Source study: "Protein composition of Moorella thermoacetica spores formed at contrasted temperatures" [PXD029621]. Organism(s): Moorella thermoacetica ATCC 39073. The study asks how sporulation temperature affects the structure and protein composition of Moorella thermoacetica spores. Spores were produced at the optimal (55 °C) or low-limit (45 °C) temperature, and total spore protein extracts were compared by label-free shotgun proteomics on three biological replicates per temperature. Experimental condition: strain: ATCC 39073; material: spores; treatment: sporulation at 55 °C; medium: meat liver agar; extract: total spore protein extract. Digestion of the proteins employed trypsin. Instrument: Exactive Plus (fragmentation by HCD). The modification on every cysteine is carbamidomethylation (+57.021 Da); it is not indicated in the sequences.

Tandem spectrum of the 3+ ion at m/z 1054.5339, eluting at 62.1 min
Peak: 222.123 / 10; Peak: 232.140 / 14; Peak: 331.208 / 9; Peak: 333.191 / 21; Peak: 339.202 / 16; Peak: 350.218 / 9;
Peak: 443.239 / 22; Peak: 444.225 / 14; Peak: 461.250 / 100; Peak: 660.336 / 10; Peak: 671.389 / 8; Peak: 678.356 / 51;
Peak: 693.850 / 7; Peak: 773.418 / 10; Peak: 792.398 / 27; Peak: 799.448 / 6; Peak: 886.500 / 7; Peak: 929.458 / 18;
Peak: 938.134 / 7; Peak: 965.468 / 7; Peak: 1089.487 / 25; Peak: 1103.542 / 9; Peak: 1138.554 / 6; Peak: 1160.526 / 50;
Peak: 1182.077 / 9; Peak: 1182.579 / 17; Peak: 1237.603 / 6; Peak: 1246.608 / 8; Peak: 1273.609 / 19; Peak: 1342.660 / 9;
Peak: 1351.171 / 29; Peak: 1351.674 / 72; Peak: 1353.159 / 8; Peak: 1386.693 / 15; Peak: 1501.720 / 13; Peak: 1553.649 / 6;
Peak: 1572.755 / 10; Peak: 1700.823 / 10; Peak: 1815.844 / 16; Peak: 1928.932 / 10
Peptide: FGKQPIQSAYLIDQADLIACHNPSYVGR (very strong)
Modified residues: only the fixed ones
Elemental formula: C141H217N39O42S
Cleavages seen: 19 of 27
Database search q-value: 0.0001
Peak identities:
461.25  b4
1351.67  y24++ M+1
678.36  y6
1160.53  y10
1351.17  y24++
792.40  y7
1089.49  y9
443.24  b4-H2O
333.19  b3
1273.61  y11
929.46  y8
1182.58  y21++ M+1
1815.84  y16
339.20  int QPI
1386.69  y12
232.14  y2
444.23  b4-NH3
1501.72  y13
1928.93  y17
222.12  b4-H2O++
1572.76  y14
660.34  int PIQSAY
1700.82  y15
1103.54  b10-NH3
1342.66  y24-NH3++
331.21  y3
1182.08  y21++
671.39  b6
693.85  y12++
799.45  b7
1138.55  y20++